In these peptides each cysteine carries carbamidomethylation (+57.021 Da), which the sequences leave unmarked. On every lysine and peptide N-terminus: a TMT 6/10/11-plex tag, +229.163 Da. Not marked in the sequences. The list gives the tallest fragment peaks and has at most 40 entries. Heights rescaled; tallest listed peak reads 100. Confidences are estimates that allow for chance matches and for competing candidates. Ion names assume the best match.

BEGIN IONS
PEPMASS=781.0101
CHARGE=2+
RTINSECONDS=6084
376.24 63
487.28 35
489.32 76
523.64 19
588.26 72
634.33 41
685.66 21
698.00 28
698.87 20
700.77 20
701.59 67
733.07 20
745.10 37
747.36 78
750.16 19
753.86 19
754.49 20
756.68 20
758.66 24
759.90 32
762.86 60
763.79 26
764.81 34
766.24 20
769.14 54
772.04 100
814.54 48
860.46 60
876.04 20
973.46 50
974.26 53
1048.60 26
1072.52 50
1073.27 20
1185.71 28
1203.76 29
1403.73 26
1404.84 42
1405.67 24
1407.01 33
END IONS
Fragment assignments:
* 376.24 = y1
* 487.28 = b2
* 489.32 = y2
* 588.26 = y3
* 634.33 = b3
* 701.59 = y4
* 747.36 = b4
* 772.04 = p-H2O++
* 814.54 = y5
* 860.46 = b5
* 973.46 = b6
* 1072.52 = b7
* 1185.71 = b8
* 1203.76 = y8
Ranking:
1) QEFLILVIK (high)
Chemical formula: C70[13C]8H131N13[15N]2O17
Calculated monoisotopic mass: 1560.0056 Da
Intensity explained: 52%
Backbone bonds with an ion: 8 of 8
Taxon: Homo sapiens
Measured neutral mass: 1560.006 Da
Termini: one end was not made by the enzyme
Order not shown by the fragments: none

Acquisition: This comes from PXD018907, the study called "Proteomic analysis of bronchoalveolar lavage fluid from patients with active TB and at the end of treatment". Taxon: Homo sapiens. Conditions of this sample: material: bronchoalveolar lavage fluid supernatant; mixed groups: active TB pretreatment and end of treatment in one TMT set; extract: albumin and IgG depleted, C18 StageTip fractionated peptides; fraction: fraction 9. Cleaved with trypsin. Setup: Orbitrap Fusion Lumos, CID. Fragment m/z values are accurate only to about 0.5.